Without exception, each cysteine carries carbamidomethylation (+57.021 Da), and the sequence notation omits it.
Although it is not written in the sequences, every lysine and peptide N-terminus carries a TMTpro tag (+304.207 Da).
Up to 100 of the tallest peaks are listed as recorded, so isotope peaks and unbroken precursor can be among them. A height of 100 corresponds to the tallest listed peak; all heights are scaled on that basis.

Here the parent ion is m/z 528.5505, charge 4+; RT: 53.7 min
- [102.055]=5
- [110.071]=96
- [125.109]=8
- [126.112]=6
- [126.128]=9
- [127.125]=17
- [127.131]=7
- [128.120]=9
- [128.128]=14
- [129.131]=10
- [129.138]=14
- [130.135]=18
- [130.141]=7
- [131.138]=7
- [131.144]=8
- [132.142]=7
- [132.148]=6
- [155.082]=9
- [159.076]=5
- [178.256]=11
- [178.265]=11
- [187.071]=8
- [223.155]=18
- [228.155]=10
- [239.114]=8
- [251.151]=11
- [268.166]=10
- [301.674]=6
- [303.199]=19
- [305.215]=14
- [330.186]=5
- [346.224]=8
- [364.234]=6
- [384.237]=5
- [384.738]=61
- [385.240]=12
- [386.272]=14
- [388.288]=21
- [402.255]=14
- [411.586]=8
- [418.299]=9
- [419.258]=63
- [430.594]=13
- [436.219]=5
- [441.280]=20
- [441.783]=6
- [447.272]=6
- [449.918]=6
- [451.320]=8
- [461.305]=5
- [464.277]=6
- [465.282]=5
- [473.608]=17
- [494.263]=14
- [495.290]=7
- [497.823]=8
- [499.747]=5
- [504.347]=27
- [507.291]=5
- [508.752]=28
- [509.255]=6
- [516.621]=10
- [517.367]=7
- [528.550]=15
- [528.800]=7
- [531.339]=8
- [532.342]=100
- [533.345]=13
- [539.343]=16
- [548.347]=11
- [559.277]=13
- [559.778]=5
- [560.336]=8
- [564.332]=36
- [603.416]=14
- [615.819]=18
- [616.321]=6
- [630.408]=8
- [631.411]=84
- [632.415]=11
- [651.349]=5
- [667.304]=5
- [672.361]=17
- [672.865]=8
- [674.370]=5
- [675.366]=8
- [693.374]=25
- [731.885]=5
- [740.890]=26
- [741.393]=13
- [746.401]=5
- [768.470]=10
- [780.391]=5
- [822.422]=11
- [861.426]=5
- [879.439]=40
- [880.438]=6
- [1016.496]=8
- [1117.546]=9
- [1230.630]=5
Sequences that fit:
1) QKELSEGEEK and a sodium ion in place of a proton (+21.982 Da), position not fixed by the fragments [0.25]
Peak labels:
451.320	y1 +K
301.674	y2++ +E(+21.98)
559.277	y7++
822.422	b9-NH3++
528.550	p++++
102.055	imm E
305.215	whole tag
126.128	reporter
127.125	reporter
127.131	reporter
128.128	reporter
129.131	reporter
129.138	reporter
130.135	reporter
130.141	reporter
131.138	reporter
131.144	reporter
132.142	reporter
132.148	reporter
528.800	p++++ 13C
559.778	y7++ 13C

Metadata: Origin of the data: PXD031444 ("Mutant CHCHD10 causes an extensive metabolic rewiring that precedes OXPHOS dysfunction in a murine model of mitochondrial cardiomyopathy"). The sample derives from Mus musculus. Sample details: material: heart. Enzyme: trypsin. Data were collected with HCD fragmentation on Orbitrap Fusion Lumos.